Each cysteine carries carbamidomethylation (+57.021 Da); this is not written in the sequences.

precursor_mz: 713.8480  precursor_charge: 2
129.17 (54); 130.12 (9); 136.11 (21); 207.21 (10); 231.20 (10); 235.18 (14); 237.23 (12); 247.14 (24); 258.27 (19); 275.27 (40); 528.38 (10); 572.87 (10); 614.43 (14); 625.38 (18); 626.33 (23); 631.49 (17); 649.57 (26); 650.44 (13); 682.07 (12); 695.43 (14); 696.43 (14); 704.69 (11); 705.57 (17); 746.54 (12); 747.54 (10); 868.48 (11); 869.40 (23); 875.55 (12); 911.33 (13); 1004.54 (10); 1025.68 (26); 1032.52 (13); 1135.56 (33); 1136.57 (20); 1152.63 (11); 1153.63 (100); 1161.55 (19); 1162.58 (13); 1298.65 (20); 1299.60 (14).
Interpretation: KYMEEN(+0.98)DQLKK
P(correct): 98%
Formula: C61H99N15O22S; Theoretical neutral mass: 1425.6810 Da; Mass error: +0.3 ppm; Share of listed intensity explained: 42%; Cleavages seen: 8 of 10; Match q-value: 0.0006; Observed mass: 1425.681 Da; Residues whose order the peaks leave open: Q8-L9
Fragment matches: 129.17: y1-H2O, 275.27: y2, 1135.56: y9, 136.11: Imm-Y, 1136.57: y9+i, 1298.65: y10, 258.27: y2-NH3, 631.49: y5, 1299.60: y10+i, 614.43: y5-NH3, 911.33: b7, 875.55: y7, 746.54: y6, 704.69: p-H2O^2, 1152.63: b9, 1004.54: y8

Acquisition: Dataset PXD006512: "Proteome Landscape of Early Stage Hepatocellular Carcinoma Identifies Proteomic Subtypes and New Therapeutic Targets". The sample was taken from Homo sapiens. Protease: trypsin. Fragmentation: HCD; instrument: Orbitrap Fusion. Low-resolution MS/MS; allow 0.5 m/z on fragment masses.